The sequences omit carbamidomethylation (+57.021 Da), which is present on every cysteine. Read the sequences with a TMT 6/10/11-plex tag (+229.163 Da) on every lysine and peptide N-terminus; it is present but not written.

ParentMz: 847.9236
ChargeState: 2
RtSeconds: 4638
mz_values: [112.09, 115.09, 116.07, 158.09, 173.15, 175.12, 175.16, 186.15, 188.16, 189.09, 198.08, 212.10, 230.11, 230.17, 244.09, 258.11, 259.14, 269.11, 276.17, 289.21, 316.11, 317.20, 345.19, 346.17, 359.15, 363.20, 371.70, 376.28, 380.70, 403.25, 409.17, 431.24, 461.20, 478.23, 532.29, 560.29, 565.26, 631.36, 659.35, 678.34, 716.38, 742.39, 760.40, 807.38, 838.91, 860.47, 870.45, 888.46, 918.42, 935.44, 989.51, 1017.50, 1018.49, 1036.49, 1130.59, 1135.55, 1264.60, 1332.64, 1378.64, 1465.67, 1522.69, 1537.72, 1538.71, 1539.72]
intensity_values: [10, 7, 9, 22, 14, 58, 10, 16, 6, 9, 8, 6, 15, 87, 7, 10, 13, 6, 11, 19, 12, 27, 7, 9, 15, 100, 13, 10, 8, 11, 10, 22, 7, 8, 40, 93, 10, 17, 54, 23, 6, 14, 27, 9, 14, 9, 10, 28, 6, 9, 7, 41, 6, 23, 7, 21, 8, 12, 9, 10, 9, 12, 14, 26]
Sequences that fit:
1. SNEVTQEISDSTR [0.99]
Modified residues: only the fixed ones
Chemical formula: C65[13C]4H116N19[15N]O29
Calculated mass: 1693.8322 Da
Bond coverage: 12 of 12
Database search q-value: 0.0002
From protein: Mitogen-activated protein kinase kinase kinase kinase 3 (MAP4K3, Q8IVH8)
Observed mass: 1693.833 Da
Order not fixed by the main ion series: none
Labelled peaks:
- 363.20: y(3)
- 560.29: b(3)
- 230.17: intact tag
- 175.12: y(1)
- 659.35: b(4)
- 1017.50: b(7)
- 532.29: a(3)
- 888.46: b(6)
- 317.20: b(1)
- 760.40: b(5)
- 1036.49: y(9)
- 678.34: y(6)
- 431.24: b(2)
- 158.09: y(1)-NH3
- 1135.55: y(10)
- 289.21: a(1)
- 631.36: a(4)
- 359.15: TQE internal
- 230.11: TQ internal
- 742.39: b(5)-H2O
- 838.91: prec-H2O^2
- 259.14: y(2)-NH3
- 1332.64: b(10)
- 403.25: a(2)
- 276.17: y(2)
- 112.09: imm(R-NH3)
- 565.26: y(5)
- 258.11: QE internal
- 870.45: b(6)-H2O
- 189.09: ST internal
- 935.44: y(8)
- 807.38: y(7)
- 1378.64: y(12)
- 860.47: a(6)
- 346.17: y(3)-NH3
- 478.23: y(4)
- 1264.60: y(11)
- 345.19: y(3)-H2O
- 461.20: y(4)-NH3
- 244.09: NE internal
- 1130.59: b(8)
- 989.51: a(7)
- 1018.49: y(9)-H2O
- 212.10: TQ-H2O internal
- 918.42: y(8)-NH3

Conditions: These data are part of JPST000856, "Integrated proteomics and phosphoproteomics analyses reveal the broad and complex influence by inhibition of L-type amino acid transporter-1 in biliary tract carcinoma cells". Species sampled: Homo sapiens. Sample details: strain: KKU-055; material: biliary tract cancer cells; extract: whole proteome. Digestion: trypsin. Spectra from Q Exactive.